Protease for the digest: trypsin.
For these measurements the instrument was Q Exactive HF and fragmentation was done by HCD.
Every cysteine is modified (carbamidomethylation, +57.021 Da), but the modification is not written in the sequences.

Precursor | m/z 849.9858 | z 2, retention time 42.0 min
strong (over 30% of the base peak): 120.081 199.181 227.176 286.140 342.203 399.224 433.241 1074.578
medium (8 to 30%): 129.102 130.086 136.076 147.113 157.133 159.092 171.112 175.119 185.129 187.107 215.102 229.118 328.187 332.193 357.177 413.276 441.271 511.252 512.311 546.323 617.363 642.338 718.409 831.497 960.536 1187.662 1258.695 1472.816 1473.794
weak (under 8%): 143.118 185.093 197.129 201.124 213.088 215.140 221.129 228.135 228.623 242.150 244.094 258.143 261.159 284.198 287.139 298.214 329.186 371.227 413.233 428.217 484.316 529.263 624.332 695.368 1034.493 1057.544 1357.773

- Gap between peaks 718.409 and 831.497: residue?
  The two peaks differ by 113.088; this matches leucine or isoleucine (L/I), residue mass 113.084.

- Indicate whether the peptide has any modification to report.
  Negative.

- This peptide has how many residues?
  16 amino acid residues.

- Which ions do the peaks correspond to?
  147.113  y1+
332.193  y3+
433.241  y4+
546.323  y5+
617.363  y6+
718.409  y7+
831.497  y8+
960.536  y9+
1074.578  y10+
1187.662  y11+
1258.695  y12+
1357.773  y13+
227.176  b2+
342.203  b3+
441.271  b4+
512.311  b5+
129.102  y1-H2O+
130.086  y1-NH3+
258.143  y2-NH3+
1057.544  y10-NH3+
199.181  a2+
413.276  a4+
484.316  a5+
143.118  int(VA-CO)
157.133  int(AI-CO)
171.112  int(VA)
185.129  int(AI)
187.107  int(DV-CO)
197.129  int(LT-H2O)
201.124  int(ID-CO)
215.102  int(DV)
215.140  int(LT)
228.135  int(IN)
229.118  int(ID)
244.094  int(NE)
284.198  int(VAI)
286.140  int(DVA)
328.187  int(IDV)
357.177  int(INE)
399.224  int(IDVA)
428.217  int(AINE)

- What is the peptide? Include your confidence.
  IIDVAINELTAITGQK (confidence 99%)

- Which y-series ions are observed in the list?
  y1, y3, y4, y5, y6, y7, y8, y9, y10, y11, y12 and y13.

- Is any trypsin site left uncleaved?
  No.

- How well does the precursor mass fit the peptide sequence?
  The m/z calculates to 849.9855, so the error is +0.4 ppm.